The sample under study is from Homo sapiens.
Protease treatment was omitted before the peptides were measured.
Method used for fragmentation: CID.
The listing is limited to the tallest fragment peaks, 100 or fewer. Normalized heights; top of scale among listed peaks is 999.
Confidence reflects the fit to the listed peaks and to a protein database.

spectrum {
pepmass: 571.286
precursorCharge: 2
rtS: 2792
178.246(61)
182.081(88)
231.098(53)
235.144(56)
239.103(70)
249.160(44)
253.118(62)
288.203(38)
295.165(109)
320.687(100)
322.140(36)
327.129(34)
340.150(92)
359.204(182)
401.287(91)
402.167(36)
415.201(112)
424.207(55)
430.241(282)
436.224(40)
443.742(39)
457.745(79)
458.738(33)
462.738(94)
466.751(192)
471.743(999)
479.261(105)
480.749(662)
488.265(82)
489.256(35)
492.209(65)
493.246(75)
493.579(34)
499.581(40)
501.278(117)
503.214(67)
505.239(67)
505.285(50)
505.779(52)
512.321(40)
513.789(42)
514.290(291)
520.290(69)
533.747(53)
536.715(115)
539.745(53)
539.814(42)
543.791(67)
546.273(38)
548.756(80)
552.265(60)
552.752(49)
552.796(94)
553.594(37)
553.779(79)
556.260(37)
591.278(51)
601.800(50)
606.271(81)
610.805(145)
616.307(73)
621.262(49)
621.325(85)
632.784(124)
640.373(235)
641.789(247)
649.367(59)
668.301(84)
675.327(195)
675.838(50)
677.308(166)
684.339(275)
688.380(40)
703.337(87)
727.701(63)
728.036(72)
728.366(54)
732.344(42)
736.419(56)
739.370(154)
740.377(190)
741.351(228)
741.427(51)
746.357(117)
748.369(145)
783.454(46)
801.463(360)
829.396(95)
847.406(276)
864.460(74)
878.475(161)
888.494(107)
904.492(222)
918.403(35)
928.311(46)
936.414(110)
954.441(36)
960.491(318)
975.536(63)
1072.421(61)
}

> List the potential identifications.
  GRGAFGEATLY, 99%

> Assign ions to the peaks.
182.081 = y1, 295.165 = y2, 489.256 = b5, 546.273 = b6, 675.327 = b7, 746.357 = b8, 847.406 = b9, 424.207 = b9^2, 960.491 = b10, 480.749 = b10^2, 829.396 = b9-H2O, 415.201 = b9-H2O^2, 471.743 = b10-H2O^2
Apparently also in the isolation window: VYTRPAISSF, 2+, precursor 570.81. Ions: 253.118 = y2, 340.150 = y3, 520.290 = b4, 621.325 = y6, 688.380 = b6, 801.463 = b7, 878.475 = y8, 888.494 = b8